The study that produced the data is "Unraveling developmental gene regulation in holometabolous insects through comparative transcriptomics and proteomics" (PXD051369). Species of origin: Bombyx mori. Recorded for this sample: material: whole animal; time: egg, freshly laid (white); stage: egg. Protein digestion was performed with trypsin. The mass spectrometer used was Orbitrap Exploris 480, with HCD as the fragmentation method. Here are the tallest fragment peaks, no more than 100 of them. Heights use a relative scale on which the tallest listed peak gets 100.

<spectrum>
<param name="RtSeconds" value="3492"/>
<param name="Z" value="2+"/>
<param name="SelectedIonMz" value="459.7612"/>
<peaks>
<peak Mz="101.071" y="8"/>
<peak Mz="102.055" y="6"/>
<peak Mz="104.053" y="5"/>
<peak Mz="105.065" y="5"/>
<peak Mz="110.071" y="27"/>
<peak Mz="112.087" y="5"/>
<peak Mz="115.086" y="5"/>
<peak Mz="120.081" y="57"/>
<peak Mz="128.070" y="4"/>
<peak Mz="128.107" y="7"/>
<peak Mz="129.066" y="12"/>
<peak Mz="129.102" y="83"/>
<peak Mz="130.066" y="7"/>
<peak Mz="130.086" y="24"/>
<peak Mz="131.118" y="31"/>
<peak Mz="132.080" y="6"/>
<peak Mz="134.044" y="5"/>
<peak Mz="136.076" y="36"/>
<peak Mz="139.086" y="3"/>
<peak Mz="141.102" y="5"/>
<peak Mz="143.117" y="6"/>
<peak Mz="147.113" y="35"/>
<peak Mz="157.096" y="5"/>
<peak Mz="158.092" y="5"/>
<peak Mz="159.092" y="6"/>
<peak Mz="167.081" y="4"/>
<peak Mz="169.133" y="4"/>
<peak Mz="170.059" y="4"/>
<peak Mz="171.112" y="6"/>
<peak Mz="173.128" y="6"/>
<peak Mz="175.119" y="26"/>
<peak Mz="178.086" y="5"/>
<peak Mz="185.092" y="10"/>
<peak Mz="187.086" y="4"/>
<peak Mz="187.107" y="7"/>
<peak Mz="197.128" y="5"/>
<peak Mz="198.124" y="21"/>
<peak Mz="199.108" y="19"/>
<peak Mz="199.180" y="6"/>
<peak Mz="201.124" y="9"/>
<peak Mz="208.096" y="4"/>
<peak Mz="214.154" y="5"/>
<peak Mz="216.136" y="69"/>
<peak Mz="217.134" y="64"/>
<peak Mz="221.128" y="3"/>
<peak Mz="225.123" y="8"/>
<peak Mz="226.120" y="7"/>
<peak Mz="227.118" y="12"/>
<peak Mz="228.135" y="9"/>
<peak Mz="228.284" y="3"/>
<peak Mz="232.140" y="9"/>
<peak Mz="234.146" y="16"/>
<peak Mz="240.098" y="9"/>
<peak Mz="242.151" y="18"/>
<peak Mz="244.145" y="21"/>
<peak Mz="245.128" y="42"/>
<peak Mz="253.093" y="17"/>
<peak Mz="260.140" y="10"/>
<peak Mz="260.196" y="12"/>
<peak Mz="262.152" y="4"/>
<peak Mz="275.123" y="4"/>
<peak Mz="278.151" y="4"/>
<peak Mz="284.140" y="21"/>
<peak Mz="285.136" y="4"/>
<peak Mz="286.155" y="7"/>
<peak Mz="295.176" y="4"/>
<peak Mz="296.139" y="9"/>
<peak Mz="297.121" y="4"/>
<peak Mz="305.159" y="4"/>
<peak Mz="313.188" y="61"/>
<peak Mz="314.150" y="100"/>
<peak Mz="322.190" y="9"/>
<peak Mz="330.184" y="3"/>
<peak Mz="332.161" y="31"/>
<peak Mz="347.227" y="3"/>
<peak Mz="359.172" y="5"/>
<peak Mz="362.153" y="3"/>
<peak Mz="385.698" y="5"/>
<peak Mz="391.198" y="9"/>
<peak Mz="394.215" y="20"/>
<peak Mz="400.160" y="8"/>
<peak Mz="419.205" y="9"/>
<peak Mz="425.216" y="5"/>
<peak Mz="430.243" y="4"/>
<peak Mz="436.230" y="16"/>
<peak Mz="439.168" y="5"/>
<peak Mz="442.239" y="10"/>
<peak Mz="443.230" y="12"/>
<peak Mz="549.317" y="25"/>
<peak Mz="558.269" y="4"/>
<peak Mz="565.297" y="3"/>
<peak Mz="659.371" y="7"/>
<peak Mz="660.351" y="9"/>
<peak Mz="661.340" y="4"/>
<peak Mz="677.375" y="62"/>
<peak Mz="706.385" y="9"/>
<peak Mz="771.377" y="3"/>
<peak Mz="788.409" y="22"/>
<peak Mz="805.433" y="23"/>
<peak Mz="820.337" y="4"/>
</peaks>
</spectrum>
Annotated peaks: 101.071 immonium Q, 112.087 immonium R-NH3, 120.081 immonium F, 158.092 y1-NH3, 175.119 y1, 214.154 a2, 225.123 b2-NH3, 242.151 b2, 305.159 y2-NH3, 322.190 y2, 419.205 y3-NH3, 436.230 y3, 549.317 y4, 660.351 y5-NH3, 677.375 y5, 788.409 y6-NH3, 805.433 y6
Putative peptide: IQQLNFR, near certain, 99%
Modified residues: none | Elemental formula: C41H67N13O11 | Matched intensity: 22% | Backbone bonds with an ion: 6 of 6 | Precursor neutral mass: 917.508 Da